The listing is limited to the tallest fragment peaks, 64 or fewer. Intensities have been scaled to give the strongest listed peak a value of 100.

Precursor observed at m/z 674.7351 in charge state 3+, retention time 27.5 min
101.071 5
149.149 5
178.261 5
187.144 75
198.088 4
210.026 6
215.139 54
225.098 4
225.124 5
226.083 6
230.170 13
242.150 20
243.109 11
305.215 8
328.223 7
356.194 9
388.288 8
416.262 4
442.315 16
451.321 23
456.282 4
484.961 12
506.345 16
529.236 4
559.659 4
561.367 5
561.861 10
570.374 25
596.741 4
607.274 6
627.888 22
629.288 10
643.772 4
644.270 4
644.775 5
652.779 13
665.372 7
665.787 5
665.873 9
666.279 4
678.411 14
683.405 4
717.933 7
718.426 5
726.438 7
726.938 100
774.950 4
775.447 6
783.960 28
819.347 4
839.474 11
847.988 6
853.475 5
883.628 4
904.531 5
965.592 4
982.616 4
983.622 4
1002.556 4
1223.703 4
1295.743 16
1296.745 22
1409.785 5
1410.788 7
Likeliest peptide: TIIQNPTDQQK(tmtpro)K(tmtpro)
Assignment confidence: firm, 99%
PTMs: a TMTpro tag on K11 and a TMTpro tag on K12
Error: +3.4 ppm
Matched intensity: 68%
Bond coverage: 10 of 11
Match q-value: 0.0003
From protein: Proliferation-associated protein 2G4 (Pa2g4, P50580)
Precursor neutral mass: 2021.183 Da
Fragment ions:
451.321: y1 +K(tmtpro)
883.628: y2 +K(tmtpro)
442.315: y2^2+
506.345: y3^2+ +Q
570.374: y4^2+ +Q
627.888: y5^2+ +D
678.411: y6^2+ +T
726.938: y7^2+ +P
783.960: y8^2+ +N
847.988: y9^2+ +Q
904.531: y10^2+ +I
215.139: b2 +TI
328.223: b3 +I
456.282: b4 +Q
561.861: y4-NH3^2+
717.933: y7-H2O^2+
718.426: y7-NH3^2+
774.950: y8-H2O^2+
775.447: y8-NH3^2+
839.474: y9-NH3^2+
187.144: a2
242.150: internal IQ
243.109: internal QN
356.194: internal IQN
561.367: internal QK(tmtpro)
1002.556: internal PTDQQK(tmtpro)
101.071: Imm-Q
305.215: intact tag

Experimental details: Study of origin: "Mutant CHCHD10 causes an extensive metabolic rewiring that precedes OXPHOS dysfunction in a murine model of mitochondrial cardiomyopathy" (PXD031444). Species of origin: Mus musculus. The sample: material: heart. For digestion, trypsin was used. Measured on Orbitrap Fusion Lumos (HCD).